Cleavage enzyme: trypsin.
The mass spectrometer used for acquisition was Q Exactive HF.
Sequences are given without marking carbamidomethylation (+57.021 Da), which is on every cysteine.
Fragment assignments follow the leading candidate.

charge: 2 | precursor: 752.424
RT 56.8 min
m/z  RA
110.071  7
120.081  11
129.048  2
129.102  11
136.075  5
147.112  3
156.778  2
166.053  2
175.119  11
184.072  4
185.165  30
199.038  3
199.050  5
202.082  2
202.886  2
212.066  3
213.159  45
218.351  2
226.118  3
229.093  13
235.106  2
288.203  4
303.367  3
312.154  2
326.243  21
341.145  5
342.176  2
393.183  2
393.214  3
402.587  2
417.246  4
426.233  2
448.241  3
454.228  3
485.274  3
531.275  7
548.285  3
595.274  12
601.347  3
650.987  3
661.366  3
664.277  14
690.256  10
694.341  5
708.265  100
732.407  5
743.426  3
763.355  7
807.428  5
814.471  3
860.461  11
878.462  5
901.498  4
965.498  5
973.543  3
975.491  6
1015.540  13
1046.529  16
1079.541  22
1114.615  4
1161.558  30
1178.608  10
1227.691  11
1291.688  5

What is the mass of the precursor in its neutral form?
Result 1502.833 Da; calc: (m/z − 1.00728) × 2.

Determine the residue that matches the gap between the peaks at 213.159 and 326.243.
Observed 113.084, residue mass 113.084, matched to leucine or isoleucine (L/I).

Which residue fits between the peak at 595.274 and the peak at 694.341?
For a gap of 99.067, the match is valine (V), with residue mass 99.068.

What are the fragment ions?
147.112 = y1; 448.241 = y4; 595.274 = y5; 694.341 = y6; 807.428 = y7; 878.462 = y8; 965.498 = y9; 1079.541 = y10; 1178.608 = y11; 1291.688 = y12; 213.159 = b2; 326.243 = b3; 129.102 = y1-H2O; 531.275 = y5-CH4SO; 814.471 = y8-CH4SO; 860.461 = y8-H2O; 901.498 = y9-CH4SO; 1015.540 = y10-CH4SO; 1114.615 = y11-CH4SO; 1227.691 = y12-CH4SO; 185.165 = a2; 743.426 = prec-H2O^2

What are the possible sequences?
VILVNSALVM[+15.9949]EATK
Confidence: almost certain
Probable co-eluting peptide: NNLDADQAIMELR (2+), giving 175.119 = y1; 229.093 = b2; 288.203 = y2; 342.176 = b3; 417.246 = y3; 548.285 = y4; 661.366 = y5; 732.407 = y6; 975.491 = y8; 1046.529 = y9; 1161.558 = y10